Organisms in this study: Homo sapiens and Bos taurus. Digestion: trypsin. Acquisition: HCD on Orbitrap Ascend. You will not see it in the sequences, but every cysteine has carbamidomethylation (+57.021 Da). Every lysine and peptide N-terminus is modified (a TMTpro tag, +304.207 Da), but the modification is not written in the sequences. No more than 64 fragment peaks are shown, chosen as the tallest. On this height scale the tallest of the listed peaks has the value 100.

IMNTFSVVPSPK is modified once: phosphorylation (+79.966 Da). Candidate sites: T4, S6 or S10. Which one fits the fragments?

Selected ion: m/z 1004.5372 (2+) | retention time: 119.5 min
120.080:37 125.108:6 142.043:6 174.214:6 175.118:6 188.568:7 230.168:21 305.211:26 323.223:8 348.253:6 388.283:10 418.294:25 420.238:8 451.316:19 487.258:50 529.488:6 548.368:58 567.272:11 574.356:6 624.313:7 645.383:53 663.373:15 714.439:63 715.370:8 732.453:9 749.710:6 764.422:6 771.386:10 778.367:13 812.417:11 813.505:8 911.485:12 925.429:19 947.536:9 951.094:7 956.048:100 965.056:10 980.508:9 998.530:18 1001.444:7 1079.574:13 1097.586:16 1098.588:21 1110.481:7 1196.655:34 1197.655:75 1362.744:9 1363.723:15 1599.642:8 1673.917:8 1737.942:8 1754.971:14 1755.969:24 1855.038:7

With the modification on S10 there is a fit to y4 at 812.417, b6 at 998.530 and b8 at 1196.655; with it on S6 there is not. The ion evidence from b6 at 998.530, b7 at 1097.586 and b8 at 1196.655 matches a modified S10 and not a modification on T4. S10 bears the modification, and the peptide is IMNTFSVVPS[Phospho]PK.

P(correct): 99%
Identified fragments:
451.316: y1
548.368: y2
715.370: y3
812.417: y4
418.294: b1
663.373: b3
764.422: b4
911.485: b5
998.530: b6
1097.586: b7
1196.655: b8
714.439: y4-H3PO4
813.505: y5-H3PO4
980.508: b6-H2O
1079.574: b7-H2O
120.080: F immonium
305.211: intact tag
1098.588: b7 iso1